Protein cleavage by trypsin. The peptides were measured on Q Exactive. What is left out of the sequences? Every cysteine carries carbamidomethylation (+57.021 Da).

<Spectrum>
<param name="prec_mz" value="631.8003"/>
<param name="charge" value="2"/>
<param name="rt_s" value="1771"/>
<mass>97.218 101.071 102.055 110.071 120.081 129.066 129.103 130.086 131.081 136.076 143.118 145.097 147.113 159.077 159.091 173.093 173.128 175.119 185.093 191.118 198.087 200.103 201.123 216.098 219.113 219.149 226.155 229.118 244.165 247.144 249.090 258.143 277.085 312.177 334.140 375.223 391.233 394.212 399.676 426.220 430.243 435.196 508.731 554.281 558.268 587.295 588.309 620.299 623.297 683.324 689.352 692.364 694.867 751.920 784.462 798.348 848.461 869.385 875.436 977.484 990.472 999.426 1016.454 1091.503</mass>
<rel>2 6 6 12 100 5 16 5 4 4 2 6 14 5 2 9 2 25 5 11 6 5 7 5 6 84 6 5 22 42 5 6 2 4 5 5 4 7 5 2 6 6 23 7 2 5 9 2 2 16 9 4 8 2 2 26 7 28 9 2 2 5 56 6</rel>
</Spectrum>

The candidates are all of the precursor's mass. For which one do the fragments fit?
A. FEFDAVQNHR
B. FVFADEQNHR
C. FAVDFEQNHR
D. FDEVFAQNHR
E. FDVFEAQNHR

B, peptide FVFADEQNHR.

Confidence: very strong, 99%
Ions assigned: 101.071 (imm(Q)), 102.055 (imm(E)), 110.071 (imm(H)), 120.081 (imm(F)), 175.119 (y1), 191.118 (int FA-CO), 219.113 (int FA), 219.149 (a2), 247.144 (b2), 312.177 (y2), 334.140 (int FAD), 394.212 (b3), 399.676 (y6 2+), 426.220 (y3), 435.196 (y7 2+), 508.731 (y8 2+), 554.281 (y4), 558.268 (y9 2+), 683.324 (y5), 798.348 (y6), 869.385 (y7), 999.426 (y8-NH3), 1016.454 (y8)